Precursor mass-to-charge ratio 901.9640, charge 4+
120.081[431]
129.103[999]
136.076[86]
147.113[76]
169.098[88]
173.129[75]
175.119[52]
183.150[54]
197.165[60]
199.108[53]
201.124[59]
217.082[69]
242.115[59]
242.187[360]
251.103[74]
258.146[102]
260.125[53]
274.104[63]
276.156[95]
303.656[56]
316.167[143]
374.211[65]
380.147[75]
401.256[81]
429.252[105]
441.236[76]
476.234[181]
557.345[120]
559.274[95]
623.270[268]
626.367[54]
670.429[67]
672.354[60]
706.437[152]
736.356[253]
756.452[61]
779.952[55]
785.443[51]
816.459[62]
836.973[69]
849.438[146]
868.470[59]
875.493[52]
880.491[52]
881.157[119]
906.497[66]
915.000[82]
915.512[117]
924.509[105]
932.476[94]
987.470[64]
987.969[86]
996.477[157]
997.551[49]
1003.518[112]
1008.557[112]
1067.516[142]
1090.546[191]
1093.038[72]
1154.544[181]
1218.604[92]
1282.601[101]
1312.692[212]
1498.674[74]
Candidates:
  LKPAFIKPYGTVTAANSSFLTDGASAM(ox)LIM(ox)AEEK [0.99]
Mods: oxidation on M27 and oxidation on M30
Calculated mass: 3603.8205 Da
Precursor error: +1.8 ppm
Matched intensity: 73%
Cleavages seen: 18 of 33
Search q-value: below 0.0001
Protein match: Trifunctional enzyme subunit beta, mitochondrial (HADHB, P55084)
Precursor neutral mass: 3603.827 Da
Order taken from the database: L1-K2, P3-F5, K7-A15, S18-F19, T21-D22, G23-A24, A31-E32
Interpreted peaks:
120.081[431] <imm F>
129.103[999] <y1-H2O>
136.076[86] <imm Y>
147.113[76] <y1>
169.098[88] <internal PA>
173.129[75] <internal TV-CO>
175.119[52] <?>
183.150[54] <?>
197.165[60] <?>
199.108[53] <?>
201.124[59] <internal TV>
217.082[69] <internal TD>
242.115[59] <?>
242.187[360] <b2>
251.103[74] <?>
258.146[102] <y2-H2O>
260.125[53] <?>
274.104[63] <internal TDG>
276.156[95] <y2>
303.656[56] <?>
316.167[143] <internal PAF>
374.211[65] <internal M(ox)LI>
380.147[75] <?>
401.256[81] <?>
429.252[105] <internal PAFI>
441.236[76] <?>
476.234[181] <y4>
557.345[120] <b5>
559.274[95] <y5-CH4SO>
623.270[268] <y5>
626.367[54] <?>
670.429[67] <b6>
672.354[60] <y6-CH4SO>
706.437[152] <?>
736.356[253] <y6>
756.452[61] <?>
779.952[55] <b15++>
785.443[51] <y7-CH4SO>
816.459[62] <?>
836.973[69] <b16++>
849.438[146] <y7>
868.470[59] <?>
875.493[52] <?>
880.491[52] <b17++>
881.157[119] <?>
906.497[66] <?>
915.000[82] <b18-H2O++>
915.512[117] <?>
924.509[105] <?>
932.476[94] <y8-CH4SO>
987.470[64] <?>
987.969[86] <?>
996.477[157] <y8>
997.551[49] <b19++>
1003.518[112] <y9-CH4SO>
1008.557[112] <?>
1067.516[142] <y9>
1090.546[191] <y10-CH4SO>
1093.038[72] <?>
1154.544[181] <y10>
1218.604[92] <y12-CH4SO>
1282.601[101] <y12>
1312.692[212] <?>
1498.674[74] <y14>

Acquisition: Conditions of this sample: material: SDS-PAGE gel band of immunoprecipitate; treatment: immunoprecipitation with monoclonal antibody; extract: antibody pull-down, in-gel digest. Enzyme used for proteolysis: trypsin. Ion dissociation was performed by HCD.